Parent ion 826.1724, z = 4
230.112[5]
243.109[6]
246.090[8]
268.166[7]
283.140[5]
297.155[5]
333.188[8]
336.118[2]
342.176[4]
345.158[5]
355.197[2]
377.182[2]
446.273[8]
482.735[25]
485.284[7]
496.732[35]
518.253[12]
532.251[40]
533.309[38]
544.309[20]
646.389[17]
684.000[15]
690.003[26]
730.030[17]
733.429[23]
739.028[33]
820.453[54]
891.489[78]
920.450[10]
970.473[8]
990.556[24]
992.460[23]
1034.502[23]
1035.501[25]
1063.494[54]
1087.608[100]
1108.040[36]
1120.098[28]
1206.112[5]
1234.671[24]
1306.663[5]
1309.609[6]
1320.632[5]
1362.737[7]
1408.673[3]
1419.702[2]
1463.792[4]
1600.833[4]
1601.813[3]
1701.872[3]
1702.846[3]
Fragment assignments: 333.188 y3+ +ASR, 446.273 y4+ +L, 533.309 y5+ +S, 646.389 y6+ +I, 733.429 y7+ +S, 820.453 y8+ +S, 891.489 y9+ +A, 990.556 y10+ +V, 1087.608 y11+ +P, 544.309 y11++, 1234.671 y12+ +F, 1362.737 y13+ +Q, 1463.792 y14+ +T, 1600.833 y15+ +H, 1701.872 y16+ +T, 1120.098 y21++, 336.118 b3+ +YGD, 992.460 b8+, 496.732 b8++, 1063.494 b9+ +A, 532.251 b9++, 970.473 b17++, 1034.502 b18++ +Q, 690.003 b18+++, 1108.040 b19++ +F, 739.028 b19+++, 1206.112 b21++ +PV, 1419.702 b26-H2O++, 1035.501 a9+, 230.112 internal-TQ, 268.166 internal-PVA, 297.155 internal-PAQ, 355.197 internal-PVAS, 377.182 internal-TQF
Match: YGDVRTYHAPAQQLTHTQFPVASSISLASR
How sure: near certain
Other possibilities: nothing close
PTMs: none; Theoretical neutral mass: 3300.6640 Da; Precursor mass error: -1.1 ppm; Share of listed intensity explained: 85%; Bond coverage: 17 of 29; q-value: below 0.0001; Source protein: Msx2-interacting protein (Spen, Q62504); Protein positions: 3281-3310; Observed mass: 3300.660 Da; Order not shown by the fragments: Y1-D3, V4-H8, P10-L14, A28-R30

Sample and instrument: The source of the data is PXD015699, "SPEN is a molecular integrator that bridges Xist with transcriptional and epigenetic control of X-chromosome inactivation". Sample species: Mus musculus. The sample: material: nuclear extract; extract: GFP-trap immunoprecipitate. The digestion used trypsin. MS2 spectra: HCD, acquired on Q Exactive HF-X.